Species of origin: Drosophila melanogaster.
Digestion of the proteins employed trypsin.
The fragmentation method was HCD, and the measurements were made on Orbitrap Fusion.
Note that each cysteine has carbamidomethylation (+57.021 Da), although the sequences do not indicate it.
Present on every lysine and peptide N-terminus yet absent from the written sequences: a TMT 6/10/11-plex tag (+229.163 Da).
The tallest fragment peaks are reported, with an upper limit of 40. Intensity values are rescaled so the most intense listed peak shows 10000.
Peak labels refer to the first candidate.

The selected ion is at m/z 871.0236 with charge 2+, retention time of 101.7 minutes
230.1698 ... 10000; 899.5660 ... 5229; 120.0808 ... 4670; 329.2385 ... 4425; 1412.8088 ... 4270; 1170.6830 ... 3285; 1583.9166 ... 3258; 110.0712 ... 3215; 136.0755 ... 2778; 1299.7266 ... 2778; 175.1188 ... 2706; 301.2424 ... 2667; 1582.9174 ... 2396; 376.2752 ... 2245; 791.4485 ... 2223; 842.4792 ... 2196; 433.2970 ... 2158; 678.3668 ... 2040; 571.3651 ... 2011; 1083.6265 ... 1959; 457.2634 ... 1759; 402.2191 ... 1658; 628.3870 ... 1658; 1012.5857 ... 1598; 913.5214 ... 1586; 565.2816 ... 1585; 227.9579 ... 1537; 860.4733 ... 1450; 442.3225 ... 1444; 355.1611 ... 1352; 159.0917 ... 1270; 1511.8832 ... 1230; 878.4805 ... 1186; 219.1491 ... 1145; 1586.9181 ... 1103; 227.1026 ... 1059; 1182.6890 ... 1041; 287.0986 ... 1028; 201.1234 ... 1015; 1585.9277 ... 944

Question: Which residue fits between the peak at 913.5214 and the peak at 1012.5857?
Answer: The step is 99.0643; valine (V) has residue mass 99.0684 and matches it.

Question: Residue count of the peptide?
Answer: 15 residues in total.

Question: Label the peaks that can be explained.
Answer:
- 175.1188: y1+
- 899.5660: y9+
- 1170.6830: y12+
- 1299.7266: y13+
- 1412.8088: y14+
- 329.2385: b1+
- 442.3225: b2+
- 571.3651: b3+
- 628.3870: b4+
- 842.4792: b6+
- 913.5214: b7+
- 1012.5857: b8+
- 1083.6265: b9+
- 1182.6890: b10+
- 301.2424: a1+
- 230.1698: intact tag

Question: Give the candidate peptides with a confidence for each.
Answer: VIEGVDAVAVILGTR (confidence 99%)

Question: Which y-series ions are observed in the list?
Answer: y1, y9, y12, y13 and y14.

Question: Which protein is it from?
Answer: RH49505p (CG9471, Q8SWZ8), residues 62 to 76; number of other genes with the same peptide: 1.

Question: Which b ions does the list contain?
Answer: b1, b2, b3, b4, b6, b7, b8, b9 and b10.